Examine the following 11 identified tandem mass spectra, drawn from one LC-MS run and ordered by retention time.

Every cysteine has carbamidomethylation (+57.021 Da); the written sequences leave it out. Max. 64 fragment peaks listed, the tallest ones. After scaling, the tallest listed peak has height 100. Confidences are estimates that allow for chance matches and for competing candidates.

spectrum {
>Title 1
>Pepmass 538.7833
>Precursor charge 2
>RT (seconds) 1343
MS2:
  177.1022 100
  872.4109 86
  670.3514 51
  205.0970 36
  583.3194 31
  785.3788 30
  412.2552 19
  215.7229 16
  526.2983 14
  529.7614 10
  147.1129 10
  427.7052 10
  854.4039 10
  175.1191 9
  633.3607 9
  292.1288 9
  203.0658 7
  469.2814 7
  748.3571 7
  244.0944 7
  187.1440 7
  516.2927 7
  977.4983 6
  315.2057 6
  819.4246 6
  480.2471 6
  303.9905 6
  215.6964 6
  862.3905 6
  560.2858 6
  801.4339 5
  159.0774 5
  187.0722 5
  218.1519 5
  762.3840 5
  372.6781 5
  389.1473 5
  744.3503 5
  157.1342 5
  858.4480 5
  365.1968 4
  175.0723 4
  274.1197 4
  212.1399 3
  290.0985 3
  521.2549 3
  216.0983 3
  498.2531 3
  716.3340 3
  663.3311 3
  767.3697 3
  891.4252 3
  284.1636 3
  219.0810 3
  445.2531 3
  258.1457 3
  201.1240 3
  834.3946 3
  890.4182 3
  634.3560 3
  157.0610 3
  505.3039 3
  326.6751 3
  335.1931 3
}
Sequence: VGTGEGAGISTK (prob. 0.90)
Protein match: Cholesterol side-chain cleavage enzyme, mitochondrial (CYP11A1, P00189); Protein positions: 32-43
Fragment ions: y1 at 147.11 | b3 at 258.15 | y3 at 335.19 | y11-H2O²⁺ at 480.25 | y5 at 505.30 | y7 at 633.36 | y9 at 819.42 | y11 at 977.50

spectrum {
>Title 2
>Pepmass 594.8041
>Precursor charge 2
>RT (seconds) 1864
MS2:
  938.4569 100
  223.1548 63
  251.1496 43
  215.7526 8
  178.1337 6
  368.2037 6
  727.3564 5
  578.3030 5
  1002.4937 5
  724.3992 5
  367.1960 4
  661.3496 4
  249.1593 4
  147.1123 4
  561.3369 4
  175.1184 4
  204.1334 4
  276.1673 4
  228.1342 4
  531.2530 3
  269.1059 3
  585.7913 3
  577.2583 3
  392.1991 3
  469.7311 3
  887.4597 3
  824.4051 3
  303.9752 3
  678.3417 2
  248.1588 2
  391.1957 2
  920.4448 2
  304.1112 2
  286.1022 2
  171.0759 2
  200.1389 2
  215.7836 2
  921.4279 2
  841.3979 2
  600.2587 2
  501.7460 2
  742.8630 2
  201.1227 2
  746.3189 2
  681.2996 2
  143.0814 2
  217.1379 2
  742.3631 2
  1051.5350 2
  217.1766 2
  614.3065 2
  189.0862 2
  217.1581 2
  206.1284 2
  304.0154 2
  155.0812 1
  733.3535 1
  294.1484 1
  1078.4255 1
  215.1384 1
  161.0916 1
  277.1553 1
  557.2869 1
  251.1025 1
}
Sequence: HIPYSVSETR (prob. 0.99)
Protein match: Protein canopy homolog 4 (CNPY4, Q3SWX1); Protein positions: 75-84
Fragment ions: y1 at 175.12 | a2 at 223.15 | YS internal at 251.10 | b2 at 251.15 | y2 at 276.17 | y8²⁺ at 469.73 | precursor-H2O²⁺ at 585.79 | y6 at 678.34 | y7 at 841.40 | y8-H2O at 920.44 | y8-NH3 at 921.43 | y8 at 938.46 | y9 at 1051.54

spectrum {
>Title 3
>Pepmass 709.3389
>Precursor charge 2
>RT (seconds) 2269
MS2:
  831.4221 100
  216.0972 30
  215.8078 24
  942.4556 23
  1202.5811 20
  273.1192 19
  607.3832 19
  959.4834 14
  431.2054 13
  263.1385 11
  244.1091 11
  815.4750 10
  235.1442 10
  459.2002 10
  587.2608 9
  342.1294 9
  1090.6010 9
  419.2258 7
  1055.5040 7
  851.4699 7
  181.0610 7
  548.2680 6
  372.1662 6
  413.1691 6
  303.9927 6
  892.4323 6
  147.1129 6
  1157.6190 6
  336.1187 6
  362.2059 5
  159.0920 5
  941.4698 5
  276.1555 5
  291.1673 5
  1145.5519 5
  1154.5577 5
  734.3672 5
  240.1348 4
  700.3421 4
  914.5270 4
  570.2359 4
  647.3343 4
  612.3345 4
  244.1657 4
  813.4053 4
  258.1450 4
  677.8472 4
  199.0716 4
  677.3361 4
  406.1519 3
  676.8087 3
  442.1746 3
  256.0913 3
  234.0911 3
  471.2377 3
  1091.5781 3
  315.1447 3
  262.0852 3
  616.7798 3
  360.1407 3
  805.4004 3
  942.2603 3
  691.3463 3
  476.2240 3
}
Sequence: SQGWQPSVEGAGSK (prob. 0.99)
Protein match: Supervillin (SVIL, O46385); Protein positions: 907-920
Fragment ions: y1 at 147.11 | imm. W at 159.09 | b2-NH3 at 199.07 | b2 at 216.10 | GW internal at 244.11 | b3-NH3 at 256.09 | b3 at 273.12 | y3 at 291.17 | WQ internal at 315.14 | y4 at 362.21 | QGW internal at 372.17 | y5 at 419.23 | a4 at 431.21 | b4-NH3 at 442.17 | b4 at 459.20 | y10-H2O²⁺ at 471.24 | y6 at 548.27 | b5-NH3 at 570.24 | b5 at 587.26 | y7 at 647.33 | precursor-H2O²⁺ at 700.34 | y8 at 734.37 | y9-H2O at 813.41 | y9 at 831.42 | y10-H2O at 941.47 | y10-NH3 at 942.46 | y10 at 959.48 | y11 at 1145.55 | y12 at 1202.58

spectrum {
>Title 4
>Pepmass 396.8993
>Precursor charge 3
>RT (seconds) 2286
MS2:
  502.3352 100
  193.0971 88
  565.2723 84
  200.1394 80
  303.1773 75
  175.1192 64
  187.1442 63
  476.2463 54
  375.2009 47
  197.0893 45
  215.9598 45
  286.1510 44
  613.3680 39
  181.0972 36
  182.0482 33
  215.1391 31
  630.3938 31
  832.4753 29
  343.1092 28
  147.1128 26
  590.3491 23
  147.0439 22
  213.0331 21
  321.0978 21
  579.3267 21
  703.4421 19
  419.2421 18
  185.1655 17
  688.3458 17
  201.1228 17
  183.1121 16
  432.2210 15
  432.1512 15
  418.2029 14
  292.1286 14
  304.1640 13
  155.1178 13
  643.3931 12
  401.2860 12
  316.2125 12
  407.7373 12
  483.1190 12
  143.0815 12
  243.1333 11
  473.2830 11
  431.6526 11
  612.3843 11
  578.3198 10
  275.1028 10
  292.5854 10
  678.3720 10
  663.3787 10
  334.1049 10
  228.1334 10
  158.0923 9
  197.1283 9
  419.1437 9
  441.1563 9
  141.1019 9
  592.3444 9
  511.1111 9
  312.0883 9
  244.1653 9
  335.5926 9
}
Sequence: AATLELSEVKK (prob. 0.90)
Protein match: Golgin A3 (GOLGA3, A0AAA9SFD3); Protein positions: 1200-1210
Fragment ions: b2 at 143.08 | y1 at 147.11 | y7-H2O²⁺ at 407.74 | y8²⁺ at 473.28 | y5 at 590.35 | y7 at 832.48

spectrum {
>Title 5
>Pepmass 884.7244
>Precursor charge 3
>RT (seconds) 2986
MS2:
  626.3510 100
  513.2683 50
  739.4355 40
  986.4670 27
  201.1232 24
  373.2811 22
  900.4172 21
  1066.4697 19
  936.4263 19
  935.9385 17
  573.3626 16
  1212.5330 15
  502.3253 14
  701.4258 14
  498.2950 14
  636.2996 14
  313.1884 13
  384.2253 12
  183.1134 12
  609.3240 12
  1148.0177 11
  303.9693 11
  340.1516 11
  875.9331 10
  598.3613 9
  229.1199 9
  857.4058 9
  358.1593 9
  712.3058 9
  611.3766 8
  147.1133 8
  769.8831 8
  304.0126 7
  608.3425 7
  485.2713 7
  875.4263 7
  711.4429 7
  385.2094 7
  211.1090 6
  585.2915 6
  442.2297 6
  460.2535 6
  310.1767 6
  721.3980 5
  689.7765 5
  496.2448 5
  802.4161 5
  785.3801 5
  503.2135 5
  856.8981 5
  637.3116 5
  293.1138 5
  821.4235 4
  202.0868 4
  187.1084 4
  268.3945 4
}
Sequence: EVEYCTASGSWSDRQPVDSTSYK (prob. 0.90)
Protein match: protein-tyrosine-phosphatase (PTPRM, E1BPU9); Protein positions: 317-339
Fragment ions: y1 at 147.11 | a2 at 201.12 | b2-H2O at 211.11 | b2 at 229.12 | y2 at 310.18 | b3-H2O at 340.15 | b3 at 358.16 | b4-H2O at 503.21 | y5 at 585.29 | y15²⁺ at 856.90 | y15²⁺ M+1 at 857.41 | y16²⁺ at 900.42 | y17²⁺ at 935.94 | y18²⁺ at 986.47 | y19²⁺ at 1066.47 | y20²⁺ at 1148.02 | y21²⁺ at 1212.53

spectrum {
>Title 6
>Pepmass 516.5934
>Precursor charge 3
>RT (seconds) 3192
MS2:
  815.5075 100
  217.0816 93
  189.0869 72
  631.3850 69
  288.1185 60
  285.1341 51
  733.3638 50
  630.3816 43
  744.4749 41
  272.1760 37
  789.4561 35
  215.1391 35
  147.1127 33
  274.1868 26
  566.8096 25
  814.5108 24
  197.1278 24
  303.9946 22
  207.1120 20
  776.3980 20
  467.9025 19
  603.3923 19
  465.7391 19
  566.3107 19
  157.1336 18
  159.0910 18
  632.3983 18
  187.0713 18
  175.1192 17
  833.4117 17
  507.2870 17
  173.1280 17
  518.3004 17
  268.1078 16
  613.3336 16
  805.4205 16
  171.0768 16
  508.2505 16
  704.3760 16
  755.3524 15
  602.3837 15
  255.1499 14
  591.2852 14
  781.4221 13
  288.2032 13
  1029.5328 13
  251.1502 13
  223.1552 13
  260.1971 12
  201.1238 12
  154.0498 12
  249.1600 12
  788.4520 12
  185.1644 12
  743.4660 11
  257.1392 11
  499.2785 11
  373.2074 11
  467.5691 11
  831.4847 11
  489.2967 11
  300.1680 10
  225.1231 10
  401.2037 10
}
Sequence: FHSFPGVYHELSK (prob. 0.90)
Protein match: Lysophospholipase-like protein 1 (LYPLAL1, F6RC73); Protein positions: 267-279
Fragment ions: y1 at 147.11 | a2 at 257.14 | b2 at 285.13 | y12³⁺ at 467.57 | y5 at 613.33 | y6 at 776.40 | y9 at 1029.53
Looks chimeric with: SEAIIEQLK (2+), giving b2 at 217.08 | y2 at 260.20 | b3 at 288.12 | b4 at 401.20 | y5 at 630.38 | y6 at 743.47

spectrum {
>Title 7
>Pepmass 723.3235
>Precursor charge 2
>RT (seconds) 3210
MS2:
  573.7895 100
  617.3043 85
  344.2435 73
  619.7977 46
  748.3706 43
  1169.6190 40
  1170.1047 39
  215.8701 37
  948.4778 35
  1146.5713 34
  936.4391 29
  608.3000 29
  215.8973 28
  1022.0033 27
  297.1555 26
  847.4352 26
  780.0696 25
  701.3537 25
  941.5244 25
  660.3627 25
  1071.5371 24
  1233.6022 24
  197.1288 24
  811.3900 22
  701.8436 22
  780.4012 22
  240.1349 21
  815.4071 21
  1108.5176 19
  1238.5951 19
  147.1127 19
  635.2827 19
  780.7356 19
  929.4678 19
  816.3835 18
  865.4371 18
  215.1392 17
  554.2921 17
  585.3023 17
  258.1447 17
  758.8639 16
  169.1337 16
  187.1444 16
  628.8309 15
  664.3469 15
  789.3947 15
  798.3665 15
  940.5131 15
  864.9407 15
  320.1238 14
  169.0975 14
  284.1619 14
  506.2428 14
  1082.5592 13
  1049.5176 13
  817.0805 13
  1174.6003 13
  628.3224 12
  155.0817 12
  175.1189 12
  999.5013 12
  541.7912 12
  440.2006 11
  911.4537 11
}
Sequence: SSYCTVIENMNK (prob. 0.90)
Protein match: Retinoic acid induced 14 (RAI14, F1N0H4); Protein positions: 626-637
Fragment ions: y1 at 147.11 | b3-H2O at 320.12 | y4 at 506.24 | y5 at 635.28 | y6 at 748.37 | y7 at 847.44 | y8 at 948.48 | y9 at 1108.52

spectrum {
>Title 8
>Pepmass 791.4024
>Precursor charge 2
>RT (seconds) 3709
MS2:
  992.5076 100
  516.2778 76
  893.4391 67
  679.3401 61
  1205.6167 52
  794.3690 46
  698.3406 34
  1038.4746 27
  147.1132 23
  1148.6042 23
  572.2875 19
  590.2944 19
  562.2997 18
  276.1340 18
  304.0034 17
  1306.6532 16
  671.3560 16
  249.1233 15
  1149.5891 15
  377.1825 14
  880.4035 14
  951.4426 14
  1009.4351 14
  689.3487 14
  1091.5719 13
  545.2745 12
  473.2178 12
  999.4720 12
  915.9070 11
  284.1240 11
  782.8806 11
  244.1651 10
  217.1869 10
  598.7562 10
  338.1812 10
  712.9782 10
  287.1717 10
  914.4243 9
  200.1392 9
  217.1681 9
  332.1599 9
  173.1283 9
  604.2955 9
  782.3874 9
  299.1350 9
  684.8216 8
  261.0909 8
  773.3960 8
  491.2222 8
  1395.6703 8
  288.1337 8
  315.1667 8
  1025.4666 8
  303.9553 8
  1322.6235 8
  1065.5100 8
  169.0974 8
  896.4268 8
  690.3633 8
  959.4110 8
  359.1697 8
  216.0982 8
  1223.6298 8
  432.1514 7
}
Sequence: AGFTGGVVVDYPNSAK (prob. 0.99)
Protein match: 18S rRNA (guanine-N(7))-methyltransferase (BUD23, Q58DP0); Protein positions: 181-196
Fragment ions: y1 at 147.11 | y2-H2O at 200.14 | TGG internal at 216.10 | FT internal at 249.12 | b3 at 276.13 | y3-H2O at 287.17 | PNS internal at 299.14 | TGGV internal at 315.17 | b4-H2O at 359.17 | b4 at 377.18 | b6-H2O at 473.22 | b6 at 491.22 | y5 at 516.28 | a7 at 562.30 | b7-H2O at 572.29 | b7 at 590.29 | b8-H2O at 671.36 | y6 at 679.34 | precursor-H2O²⁺ at 782.39 | precursor-NH3²⁺ at 782.88 | y7 at 794.37 | y8 at 893.44 | y9 at 992.51 | y10 at 1091.57 | y11 at 1148.60 | y12 at 1205.62 | y13 at 1306.65

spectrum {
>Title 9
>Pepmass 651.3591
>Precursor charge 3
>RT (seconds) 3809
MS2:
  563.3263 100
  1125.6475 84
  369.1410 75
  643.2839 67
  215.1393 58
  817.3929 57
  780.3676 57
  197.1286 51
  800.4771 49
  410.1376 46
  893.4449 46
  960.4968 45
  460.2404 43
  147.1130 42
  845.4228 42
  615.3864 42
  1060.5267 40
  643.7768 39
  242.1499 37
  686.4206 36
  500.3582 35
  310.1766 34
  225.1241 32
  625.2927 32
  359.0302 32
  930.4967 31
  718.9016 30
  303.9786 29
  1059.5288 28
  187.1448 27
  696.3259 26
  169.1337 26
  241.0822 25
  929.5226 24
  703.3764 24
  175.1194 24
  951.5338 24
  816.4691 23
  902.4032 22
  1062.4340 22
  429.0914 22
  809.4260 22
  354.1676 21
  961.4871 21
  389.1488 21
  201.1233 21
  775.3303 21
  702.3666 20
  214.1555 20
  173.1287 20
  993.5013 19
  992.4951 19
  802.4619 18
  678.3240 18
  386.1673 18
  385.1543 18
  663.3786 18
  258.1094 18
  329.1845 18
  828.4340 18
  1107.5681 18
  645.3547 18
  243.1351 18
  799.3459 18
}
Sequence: QEQIQSLPVQQHLIYK (prob. 0.90)
Protein match: Fibroleukin (FGL2, Q29RY7); Protein positions: 198-213
Fragment ions: y1 at 147.11 | b2-NH3 at 241.08 | b2 at 258.11 | y2 at 310.18 | IQS internal at 329.18 | b3-NH3 at 369.14 | b3 at 386.17 | y9²⁺ at 563.33 | precursor-H2O³⁺ at 645.35 | y11²⁺ at 663.38 | b6-H2O at 696.33 | y12-NH3²⁺ at 718.90 | y7 at 929.52 | y9 at 1125.65

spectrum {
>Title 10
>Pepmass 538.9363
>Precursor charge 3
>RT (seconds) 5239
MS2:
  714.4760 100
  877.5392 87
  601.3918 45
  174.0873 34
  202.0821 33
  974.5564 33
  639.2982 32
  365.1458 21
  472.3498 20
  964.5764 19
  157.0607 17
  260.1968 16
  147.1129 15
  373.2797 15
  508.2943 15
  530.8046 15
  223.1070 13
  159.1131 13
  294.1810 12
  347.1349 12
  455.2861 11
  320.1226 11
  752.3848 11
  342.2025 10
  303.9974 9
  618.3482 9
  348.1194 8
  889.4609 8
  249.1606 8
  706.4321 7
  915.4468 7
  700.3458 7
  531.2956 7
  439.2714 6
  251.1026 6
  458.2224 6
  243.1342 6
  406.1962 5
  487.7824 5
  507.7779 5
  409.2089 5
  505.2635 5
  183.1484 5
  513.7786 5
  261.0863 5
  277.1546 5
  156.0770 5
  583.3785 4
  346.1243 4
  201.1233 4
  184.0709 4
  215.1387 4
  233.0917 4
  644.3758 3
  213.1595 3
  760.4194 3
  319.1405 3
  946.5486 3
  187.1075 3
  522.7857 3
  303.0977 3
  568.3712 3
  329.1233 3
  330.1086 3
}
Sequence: LSQELEYITEDFK (prob. 0.90)
Protein match: Nucleoprotein TPR (TPR, A0AAA9T4R9); Protein positions: 210-222
Fragment ions: y1 at 147.11 | b2 at 201.12 | y2-NH3 at 277.15 | y2 at 294.18 | y3 at 409.21 | b4 at 458.22 | y5 at 639.30 | b6 at 700.35 | y6 at 752.38 | y7 at 915.45
Looks chimeric with: NSYLEVLLK (2+), giving b2 at 202.08 | y2 at 260.20 | b3 at 365.15 | y3 at 373.28 | y4 at 472.35 | y5 at 601.39 | y6 at 714.48 | y7 at 877.54 | y8 at 964.58

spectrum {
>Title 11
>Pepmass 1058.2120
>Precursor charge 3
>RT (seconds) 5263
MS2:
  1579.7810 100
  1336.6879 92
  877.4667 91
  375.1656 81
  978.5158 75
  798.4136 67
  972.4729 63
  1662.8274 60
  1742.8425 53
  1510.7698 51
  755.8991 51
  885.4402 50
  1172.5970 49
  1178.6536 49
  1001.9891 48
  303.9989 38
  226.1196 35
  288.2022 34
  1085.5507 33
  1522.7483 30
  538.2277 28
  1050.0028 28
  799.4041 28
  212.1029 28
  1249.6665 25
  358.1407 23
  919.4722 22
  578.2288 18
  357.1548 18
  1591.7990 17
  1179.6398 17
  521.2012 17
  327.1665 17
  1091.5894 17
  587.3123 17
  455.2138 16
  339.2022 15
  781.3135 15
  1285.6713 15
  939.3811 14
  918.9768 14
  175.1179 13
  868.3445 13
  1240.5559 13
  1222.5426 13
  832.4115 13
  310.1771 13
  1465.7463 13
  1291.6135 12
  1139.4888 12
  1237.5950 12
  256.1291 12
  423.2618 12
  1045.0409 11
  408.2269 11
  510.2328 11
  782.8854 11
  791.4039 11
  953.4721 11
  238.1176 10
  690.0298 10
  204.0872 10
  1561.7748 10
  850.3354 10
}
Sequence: TSSPALVHTLDDVPSAAPQLSLSSPNPSDIR (prob. 0.90)
Protein match: Immunoglobulin superfamily DCC subclass member 4 (IGDCC4, F1MGX7); Protein positions: 514-544
Fragment ions: y1 at 175.12 | SPA-H2O internal at 238.12 | SPA internal at 256.13 | y2 at 288.20 | PSAA internal at 327.17 | PQL internal at 339.20 | y5 at 587.31 | y14²⁺ at 755.90 | y15²⁺ at 791.40 | y7 at 798.41 | y8 at 885.44 | y18²⁺ at 918.98 | y18²⁺ M+1 at 919.47 | y9 at 972.47 | y10 at 1085.55 | y11 at 1172.60 | b12 at 1237.60 | y12 at 1285.67 | b13 at 1336.69 | y14 at 1510.77 | b16 at 1591.80 | b17 at 1662.83

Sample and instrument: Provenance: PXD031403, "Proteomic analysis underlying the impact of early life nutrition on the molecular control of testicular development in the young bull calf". The sample analysed here came from Bos taurus. Testis tissue homogenized, digested with PreOmics iST kit; label-free DDA on Q Exactive HF-X with M-Class UPLC, C18 column, 85 min gradient. Sample details: material: testes parenchyma. Peptides were generated by digestion with trypsin. The spectra were recorded with HCD fragmentation.